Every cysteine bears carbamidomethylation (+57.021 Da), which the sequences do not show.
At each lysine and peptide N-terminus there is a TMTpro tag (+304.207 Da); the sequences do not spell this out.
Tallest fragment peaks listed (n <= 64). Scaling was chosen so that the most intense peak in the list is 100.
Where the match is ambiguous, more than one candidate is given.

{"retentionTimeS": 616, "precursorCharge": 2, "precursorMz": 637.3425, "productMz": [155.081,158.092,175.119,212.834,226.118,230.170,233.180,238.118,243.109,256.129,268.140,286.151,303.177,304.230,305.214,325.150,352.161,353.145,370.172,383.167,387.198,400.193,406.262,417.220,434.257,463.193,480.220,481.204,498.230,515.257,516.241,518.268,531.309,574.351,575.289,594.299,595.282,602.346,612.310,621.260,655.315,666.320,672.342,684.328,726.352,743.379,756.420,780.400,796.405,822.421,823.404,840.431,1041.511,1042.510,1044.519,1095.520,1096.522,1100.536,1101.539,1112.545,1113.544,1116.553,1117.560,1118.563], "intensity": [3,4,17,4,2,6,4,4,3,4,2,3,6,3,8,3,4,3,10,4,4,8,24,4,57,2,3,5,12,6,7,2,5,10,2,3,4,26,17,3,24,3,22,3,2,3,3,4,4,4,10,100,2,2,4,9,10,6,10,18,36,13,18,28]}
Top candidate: EPAPGTNQR 99%
Modified residues: only the fixed ones
Formula: C47[13C]7H89N15[15N]2O18
Calculated mass: 1272.6747 Da
Matched intensity: 60%
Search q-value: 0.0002
From protein: COP9 signalosome subunit 7A (Cops7a, G3V8Z9)
Location: 263-271
Taxon: Rattus norvegicus
Measured neutral mass: 1272.670 Da
Order not shown by the fragments: none
Peaks accounted for:
m/z 155.081: internal-PG
m/z 158.092: y1-NH3
m/z 175.119: y1
m/z 226.118: internal-APG
m/z 238.118: internal-PGT-H2O
m/z 243.109: internal-NQ
m/z 256.129: internal-PGT
m/z 286.151: y2-NH3
m/z 303.177: y2
m/z 305.214: tag ion
m/z 370.172: internal-PGTN
m/z 400.193: y3-NH3
m/z 406.262: a1
m/z 417.220: y3
m/z 434.257: b1
m/z 498.230: internal-PGTNQ
m/z 518.268: y4
m/z 531.309: b2
m/z 574.351: a3
m/z 575.289: y5
m/z 602.346: b3
m/z 655.315: y6-NH3
m/z 672.342: y6
m/z 726.352: y7-NH3
m/z 743.379: y7
m/z 756.420: b5
m/z 822.421: y8-H2O
m/z 823.404: y8-NH3
m/z 840.431: y8

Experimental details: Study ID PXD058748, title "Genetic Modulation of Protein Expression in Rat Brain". Material from Rattus norvegicus was analysed. Sample conditions: material: whole brain. The digesting enzyme was trypsin. Fragmentation: HCD; instrument: Orbitrap Fusion.